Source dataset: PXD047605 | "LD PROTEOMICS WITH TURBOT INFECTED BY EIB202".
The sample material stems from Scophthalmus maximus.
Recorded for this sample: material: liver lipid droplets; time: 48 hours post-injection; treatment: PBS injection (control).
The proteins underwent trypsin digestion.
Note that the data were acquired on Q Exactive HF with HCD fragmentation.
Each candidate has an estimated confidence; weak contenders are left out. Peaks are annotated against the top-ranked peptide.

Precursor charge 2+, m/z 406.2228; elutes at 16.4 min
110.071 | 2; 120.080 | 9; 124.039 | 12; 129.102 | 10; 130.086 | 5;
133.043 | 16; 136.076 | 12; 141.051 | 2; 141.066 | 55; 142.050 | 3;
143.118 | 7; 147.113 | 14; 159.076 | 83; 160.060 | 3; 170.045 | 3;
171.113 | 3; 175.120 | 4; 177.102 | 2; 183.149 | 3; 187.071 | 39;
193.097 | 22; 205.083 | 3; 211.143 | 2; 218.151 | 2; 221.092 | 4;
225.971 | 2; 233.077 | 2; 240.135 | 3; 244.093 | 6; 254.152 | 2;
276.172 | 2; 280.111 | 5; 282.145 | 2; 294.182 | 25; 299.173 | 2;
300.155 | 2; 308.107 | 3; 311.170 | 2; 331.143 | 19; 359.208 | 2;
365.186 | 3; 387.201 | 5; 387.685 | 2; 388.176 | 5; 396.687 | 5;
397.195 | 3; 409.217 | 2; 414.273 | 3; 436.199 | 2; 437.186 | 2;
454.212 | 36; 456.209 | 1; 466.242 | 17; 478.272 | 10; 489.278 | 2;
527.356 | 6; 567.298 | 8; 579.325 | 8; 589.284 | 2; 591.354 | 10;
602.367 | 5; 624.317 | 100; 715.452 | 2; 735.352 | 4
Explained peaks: 147.113: y(1)+ +K | 218.151: y(2)+ +A | 365.186: y(3)+ +M(+15.99) | 478.272: y(4)+ +L | 591.354: y(5)+ +I | 221.092: b(2)+ +GY | 129.102: y(1)-H2O+ | 130.086: y(1)-NH3+ | 414.273: y(4)-CH4SO+ | 527.356: y(5)-CH4SO+ | 193.097: a(2)+ | 136.076: Y immonium
Leading candidate: GYILM(+15.99)AK (fairly high)
Mods: oxidation on M5
Elemental formula: C37H62N8O10S
Monoisotopic mass: 810.4310 Da
Precursor error: +0.1 ppm